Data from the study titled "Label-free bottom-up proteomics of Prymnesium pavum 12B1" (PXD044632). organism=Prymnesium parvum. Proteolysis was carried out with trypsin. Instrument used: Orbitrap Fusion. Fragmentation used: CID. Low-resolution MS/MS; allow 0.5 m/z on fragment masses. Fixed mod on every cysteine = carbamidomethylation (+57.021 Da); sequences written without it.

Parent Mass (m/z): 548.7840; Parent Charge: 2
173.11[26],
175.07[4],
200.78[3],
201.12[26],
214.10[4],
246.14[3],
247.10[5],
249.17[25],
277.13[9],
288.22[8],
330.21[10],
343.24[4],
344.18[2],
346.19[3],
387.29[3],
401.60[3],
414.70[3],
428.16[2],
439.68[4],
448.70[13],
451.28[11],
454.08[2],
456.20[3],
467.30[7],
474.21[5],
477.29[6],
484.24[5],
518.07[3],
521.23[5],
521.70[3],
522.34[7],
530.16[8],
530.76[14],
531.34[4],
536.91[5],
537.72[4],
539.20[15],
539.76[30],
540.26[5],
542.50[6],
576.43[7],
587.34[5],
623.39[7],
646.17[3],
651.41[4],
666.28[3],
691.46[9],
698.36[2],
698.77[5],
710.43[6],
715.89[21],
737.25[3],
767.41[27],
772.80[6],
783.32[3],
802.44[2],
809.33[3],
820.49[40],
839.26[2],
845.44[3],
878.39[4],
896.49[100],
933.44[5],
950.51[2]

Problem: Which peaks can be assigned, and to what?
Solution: 175.07 = y1, 288.22 = y2, 451.28 = y3, 522.34 = y4, 623.39 = y5, 710.43 = y6, 767.41 = y7, 896.49 = y8, 448.70 = y8++, 201.12 = b2, 330.21 = b3, 387.29 = b4, 474.21 = b5, 809.33 = b8, 878.39 = y8-H2O, 456.20 = b5-H2O, 173.11 = a2, 539.76 = prec-H2O++

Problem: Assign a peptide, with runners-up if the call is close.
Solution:
- TVEGSTAYLR (0.99)

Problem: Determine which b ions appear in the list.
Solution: b2, b3, b4, b5 and b8.

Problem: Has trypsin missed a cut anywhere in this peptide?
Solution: None were missed.

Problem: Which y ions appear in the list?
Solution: y1, y2, y3, y4, y5, y6, y7 and y8.

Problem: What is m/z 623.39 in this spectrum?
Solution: That peak, m/z 623.39, is y5: the last 5 residues (TAYLR), charge 1+.